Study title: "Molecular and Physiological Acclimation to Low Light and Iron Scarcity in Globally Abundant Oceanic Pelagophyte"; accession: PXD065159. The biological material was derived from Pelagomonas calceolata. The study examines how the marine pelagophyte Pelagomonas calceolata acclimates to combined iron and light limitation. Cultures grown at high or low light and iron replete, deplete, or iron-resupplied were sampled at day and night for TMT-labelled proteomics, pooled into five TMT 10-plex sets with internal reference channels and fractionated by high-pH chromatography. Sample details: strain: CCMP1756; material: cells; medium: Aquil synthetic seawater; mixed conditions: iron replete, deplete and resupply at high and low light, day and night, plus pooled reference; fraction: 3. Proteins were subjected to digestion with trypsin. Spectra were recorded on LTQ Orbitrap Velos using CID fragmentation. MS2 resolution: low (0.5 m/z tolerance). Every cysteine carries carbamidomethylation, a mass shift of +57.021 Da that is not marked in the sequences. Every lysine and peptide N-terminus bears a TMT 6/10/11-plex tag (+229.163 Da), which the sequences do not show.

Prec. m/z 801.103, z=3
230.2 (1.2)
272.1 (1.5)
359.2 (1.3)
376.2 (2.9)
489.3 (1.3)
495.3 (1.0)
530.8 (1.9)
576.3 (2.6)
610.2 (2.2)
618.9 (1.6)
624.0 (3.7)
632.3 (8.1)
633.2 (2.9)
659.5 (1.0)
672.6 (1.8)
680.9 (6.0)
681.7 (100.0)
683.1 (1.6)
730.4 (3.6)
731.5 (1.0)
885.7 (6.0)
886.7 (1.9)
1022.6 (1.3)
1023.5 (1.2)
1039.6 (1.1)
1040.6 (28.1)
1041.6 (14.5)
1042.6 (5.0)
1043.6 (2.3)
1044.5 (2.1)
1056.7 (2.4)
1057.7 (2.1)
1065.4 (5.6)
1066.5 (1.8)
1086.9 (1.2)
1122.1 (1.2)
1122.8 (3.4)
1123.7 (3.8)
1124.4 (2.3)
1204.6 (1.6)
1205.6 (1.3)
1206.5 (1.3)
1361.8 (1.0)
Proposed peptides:
#1 ETGDKAWDPYGFSLK [almost certain, 99%]
Modifications: only the fixed ones
Molecular formula: C103[13C]12H172N21[15N]3O31
Calculated monoisotopic mass: 2400.2934 Da
Cleavages seen: 5 of 14
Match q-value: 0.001
Organism: Pelagomonas calceolata
Order not fixed by the main ion series: E1-D4, K5-W7, P9-F12, S13-L14
Labelled peaks:
230.2 (1.2) "none"
272.1 (1.5) "none"
359.2 (1.3) "none"
376.2 (2.9) "y(1)"
489.3 (1.3) "none"
495.3 (1.0) "none"
530.8 (1.9) "none"
576.3 (2.6) "y(3)"
610.2 (2.2) "none"
618.9 (1.6) "none"
624.0 (3.7) "b(7)++"
632.3 (8.1) "b(4)"
633.2 (2.9) "b(4) isotope"
659.5 (1.0) "none"
672.6 (1.8) "none"
680.9 (6.0) "none"
681.7 (100.0) "b(8)++"
683.1 (1.6) "none"
730.4 (3.6) "none"
731.5 (1.0) "none"
885.7 (6.0) "y(11)++"
886.7 (1.9) "none"
1022.6 (1.3) "none"
1023.5 (1.2) "none"
1039.6 (1.1) "none"
1040.6 (28.1) "y(7)"
1041.6 (14.5) "y(7) isotope"
1042.6 (5.0) "none"
1043.6 (2.3) "none"
1044.5 (2.1) "none"
1056.7 (2.4) "none"
1057.7 (2.1) "none"
1065.4 (5.6) "none"
1066.5 (1.8) "none"
1086.9 (1.2) "none"
1122.1 (1.2) "none"
1122.8 (3.4) "none"
1123.7 (3.8) "none"
1124.4 (2.3) "none"
1204.6 (1.6) "none"
1205.6 (1.3) "none"
1206.5 (1.3) "none"
1361.8 (1.0) "b(8)"